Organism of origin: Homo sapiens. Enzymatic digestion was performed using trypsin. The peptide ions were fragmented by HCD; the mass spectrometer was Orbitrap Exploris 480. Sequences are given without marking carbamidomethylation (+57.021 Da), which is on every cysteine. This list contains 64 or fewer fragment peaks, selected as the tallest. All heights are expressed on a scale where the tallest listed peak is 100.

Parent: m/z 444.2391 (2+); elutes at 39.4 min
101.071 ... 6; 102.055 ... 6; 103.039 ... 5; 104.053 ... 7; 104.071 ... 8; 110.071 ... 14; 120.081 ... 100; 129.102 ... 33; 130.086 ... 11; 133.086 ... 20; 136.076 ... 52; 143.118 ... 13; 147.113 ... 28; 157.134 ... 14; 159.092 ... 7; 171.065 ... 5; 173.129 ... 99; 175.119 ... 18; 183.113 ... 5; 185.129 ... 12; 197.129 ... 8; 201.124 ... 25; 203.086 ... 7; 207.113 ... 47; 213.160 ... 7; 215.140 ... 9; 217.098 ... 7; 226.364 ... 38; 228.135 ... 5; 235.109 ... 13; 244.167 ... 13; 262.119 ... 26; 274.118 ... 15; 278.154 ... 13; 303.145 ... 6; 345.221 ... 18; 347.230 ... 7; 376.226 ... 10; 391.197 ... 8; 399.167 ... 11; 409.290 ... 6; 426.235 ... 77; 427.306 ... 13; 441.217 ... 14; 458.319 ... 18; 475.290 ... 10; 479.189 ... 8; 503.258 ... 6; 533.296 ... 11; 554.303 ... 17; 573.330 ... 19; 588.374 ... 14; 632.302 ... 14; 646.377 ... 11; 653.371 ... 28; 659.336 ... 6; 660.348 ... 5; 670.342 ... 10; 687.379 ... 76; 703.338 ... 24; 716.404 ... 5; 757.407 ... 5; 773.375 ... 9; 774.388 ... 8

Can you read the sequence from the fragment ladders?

From precursor m/z 444.2391 and charge 2+, the neutral mass comes to 886.464 Da.

y-ion series, C-terminus onward, starting at 19.018 (water plus a proton):
y1 147.113: +128.095 = K
y2 278.154: +131.041 = M
y3 441.217: +163.063 = Y
y4 554.303: +113.086 = L/I
y5 653.371: +99.068 = V
MH+ - last y ion: 234.10 = maybe A + Y, or F + S, or H + P; order not shown

Combined: [234.10 Da]VLYMK. These steps give only the mass of each gap. L is written for L/I.

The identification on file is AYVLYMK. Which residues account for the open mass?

AY accounts for the 234.10 gap (calc. 234.100).
Calculated mass 886.462 Da; observed 886.464 Da.

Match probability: 0.99
Identified fragments:
m/z 147.113: y1
m/z 278.154: y2
m/z 441.217: y3
m/z 554.303: y4
m/z 653.371: y5
m/z 235.109: b2
m/z 129.102: y1-18
m/z 130.086: y1-17
m/z 217.098: b2-18
m/z 207.113: a2
m/z 376.226: int. YVL
m/z 104.053: imm(M)
m/z 136.076: imm(Y)